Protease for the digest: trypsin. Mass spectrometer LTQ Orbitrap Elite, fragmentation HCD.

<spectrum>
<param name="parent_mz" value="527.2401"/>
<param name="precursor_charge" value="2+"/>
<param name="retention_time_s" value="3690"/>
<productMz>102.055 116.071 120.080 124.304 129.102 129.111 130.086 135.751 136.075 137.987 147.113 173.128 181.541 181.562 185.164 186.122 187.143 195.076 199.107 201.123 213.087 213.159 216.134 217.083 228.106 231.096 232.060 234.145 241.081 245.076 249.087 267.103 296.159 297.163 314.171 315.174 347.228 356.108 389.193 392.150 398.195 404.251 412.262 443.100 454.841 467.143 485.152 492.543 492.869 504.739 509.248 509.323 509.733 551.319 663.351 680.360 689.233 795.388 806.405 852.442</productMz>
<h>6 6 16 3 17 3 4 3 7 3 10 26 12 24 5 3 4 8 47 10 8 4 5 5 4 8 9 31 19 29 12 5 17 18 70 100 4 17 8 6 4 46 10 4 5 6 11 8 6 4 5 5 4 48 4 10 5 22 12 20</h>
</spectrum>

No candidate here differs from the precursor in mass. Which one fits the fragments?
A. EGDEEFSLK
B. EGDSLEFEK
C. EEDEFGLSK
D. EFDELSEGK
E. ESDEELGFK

The answer is C.

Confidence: 0.99
Labelled peaks:
m/z 147.113: y1
m/z 234.145: y2
m/z 347.228: y3
m/z 404.251: y4
m/z 551.319: y5
m/z 680.360: y6
m/z 795.388: y7
m/z 398.195: y7^2
m/z 129.102: y1-18
m/z 130.086: y1-17
m/z 216.134: y2-18
m/z 389.193: y7-18^2
m/z 241.081: b2-18
m/z 356.108: b3-18
m/z 485.152: b4-18
m/z 102.055: a1
m/z 231.096: a2
m/z 120.080: imm. F